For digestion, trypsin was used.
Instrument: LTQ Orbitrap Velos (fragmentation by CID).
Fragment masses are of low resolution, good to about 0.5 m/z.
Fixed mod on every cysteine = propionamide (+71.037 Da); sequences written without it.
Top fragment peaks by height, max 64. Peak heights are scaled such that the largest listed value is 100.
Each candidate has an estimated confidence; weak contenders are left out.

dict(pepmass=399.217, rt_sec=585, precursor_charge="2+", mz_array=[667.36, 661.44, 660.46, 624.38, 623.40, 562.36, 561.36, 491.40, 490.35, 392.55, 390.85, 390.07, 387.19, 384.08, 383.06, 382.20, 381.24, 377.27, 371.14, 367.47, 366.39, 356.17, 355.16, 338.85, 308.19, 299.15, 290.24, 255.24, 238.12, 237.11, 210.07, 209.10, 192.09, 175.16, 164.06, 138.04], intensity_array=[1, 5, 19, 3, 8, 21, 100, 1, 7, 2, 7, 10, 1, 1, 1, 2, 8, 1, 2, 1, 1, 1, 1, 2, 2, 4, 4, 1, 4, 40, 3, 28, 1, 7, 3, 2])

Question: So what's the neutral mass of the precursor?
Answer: By the relation M = (m/z − 1.00728) × 2, M is 796.419 Da.

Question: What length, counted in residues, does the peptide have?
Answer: 7 residues.

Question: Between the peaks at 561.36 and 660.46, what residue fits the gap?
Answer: The gap amounts to 99.10; the matching residue is valine (V) at residue mass 99.07.

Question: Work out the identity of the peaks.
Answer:
175.16 y1
209.10 a2
237.11 b2
390.07 precursor-H2O++
561.36 y5
562.36 y5 isotope
623.40 b6
624.38 b6 isotope
660.46 y6
661.44 y6 isotope

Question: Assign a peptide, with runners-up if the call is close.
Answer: HVASLDR (prob. 0.99)